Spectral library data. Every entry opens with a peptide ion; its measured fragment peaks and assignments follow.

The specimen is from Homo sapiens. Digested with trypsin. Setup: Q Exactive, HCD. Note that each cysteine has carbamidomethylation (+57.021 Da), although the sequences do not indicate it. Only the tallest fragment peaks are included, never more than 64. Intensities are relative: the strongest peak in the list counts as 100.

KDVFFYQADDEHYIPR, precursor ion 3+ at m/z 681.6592
101.0711 30 = Q immonium
102.0551 14 = E immonium
110.0714 85 = H immonium
115.0864 10
120.0807 100 = F immonium
128.1066 9
129.0657 11
129.1020 79
130.0651 9
130.0860 26
136.0754 97 = Y immonium
141.1016 10
143.1176 11
147.1123 33
155.0807 8
159.0910 21
159.1120 15
162.0905 19
169.0960 8
169.1336 16
171.0759 8
171.1121 9
173.1275 8
175.1185 44 = y1
181.0963 15
183.1118 8
183.1486 13
185.0912 8
185.1642 8
187.1070 13
197.1280 10
201.1225 12
211.1432 11
213.1598 8
215.1016 8
215.1384 8
217.0806 11
217.1362 9
219.1487 9
226.1178 16 = b2-H2O
227.1014 10 = b2-NH3
233.1272 8
237.1335 10
244.1293 9 = b2
244.1642 12
247.1434 8
249.1592 18
251.1498 8
260.1954 8
267.1488 8
272.1711 24 = y2
277.1532 15
283.1429 9
385.2538 9 = y3
548.3206 17 = y4
552.3118 10
685.3722 8 = y5
706.3348 9
738.3738 28
851.4636 25
988.5187 16
1044.4647 8 = y8
1115.4930 8 = y9
1116.4999 8 = y9 isotope
Assignment confidence: 0.99